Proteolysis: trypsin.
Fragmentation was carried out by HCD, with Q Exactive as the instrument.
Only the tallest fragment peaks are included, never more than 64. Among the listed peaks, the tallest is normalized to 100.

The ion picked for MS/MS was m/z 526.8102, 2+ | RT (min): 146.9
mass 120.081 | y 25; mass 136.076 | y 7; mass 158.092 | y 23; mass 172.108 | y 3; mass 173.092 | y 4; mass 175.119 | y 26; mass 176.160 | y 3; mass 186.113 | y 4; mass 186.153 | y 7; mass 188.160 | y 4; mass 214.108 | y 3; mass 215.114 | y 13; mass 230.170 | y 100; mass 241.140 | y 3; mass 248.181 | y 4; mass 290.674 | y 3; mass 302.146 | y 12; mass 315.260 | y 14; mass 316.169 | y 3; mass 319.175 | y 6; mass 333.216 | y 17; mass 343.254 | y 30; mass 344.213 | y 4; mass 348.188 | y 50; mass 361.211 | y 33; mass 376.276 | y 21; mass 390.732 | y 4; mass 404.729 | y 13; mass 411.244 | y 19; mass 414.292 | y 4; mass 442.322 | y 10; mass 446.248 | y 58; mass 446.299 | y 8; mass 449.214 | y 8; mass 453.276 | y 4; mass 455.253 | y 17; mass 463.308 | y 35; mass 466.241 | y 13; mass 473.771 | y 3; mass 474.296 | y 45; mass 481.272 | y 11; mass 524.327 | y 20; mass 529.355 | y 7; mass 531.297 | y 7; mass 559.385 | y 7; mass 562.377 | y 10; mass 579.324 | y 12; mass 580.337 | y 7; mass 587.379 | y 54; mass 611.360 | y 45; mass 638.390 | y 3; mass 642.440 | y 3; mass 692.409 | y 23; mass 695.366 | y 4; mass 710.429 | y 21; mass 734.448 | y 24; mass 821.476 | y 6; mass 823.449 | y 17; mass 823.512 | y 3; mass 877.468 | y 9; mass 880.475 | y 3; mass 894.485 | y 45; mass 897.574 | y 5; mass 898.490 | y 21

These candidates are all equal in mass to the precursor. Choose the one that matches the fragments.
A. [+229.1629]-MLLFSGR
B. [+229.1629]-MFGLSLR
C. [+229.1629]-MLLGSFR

Candidate A, [+229.1629]-MLLFSGR.

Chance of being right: 99%
Peak annotations:
y1 +R: 175.119
y3 +SG: 319.175
y4 +F: 466.241
y5 +L: 579.324
y6 +L: 692.409
b1 +[+229.1629]-M: 361.211
b2 +L: 474.296
b3 +L: 587.379
b4 +F: 734.448
b5 +S: 821.476
y1-NH3: 158.092
y2-NH3: 215.114
y3-NH3: 302.146
y4-NH3: 449.214
a1: 333.216
a2: 446.299
a3: 559.385
imm F: 120.081
tag ion: 230.170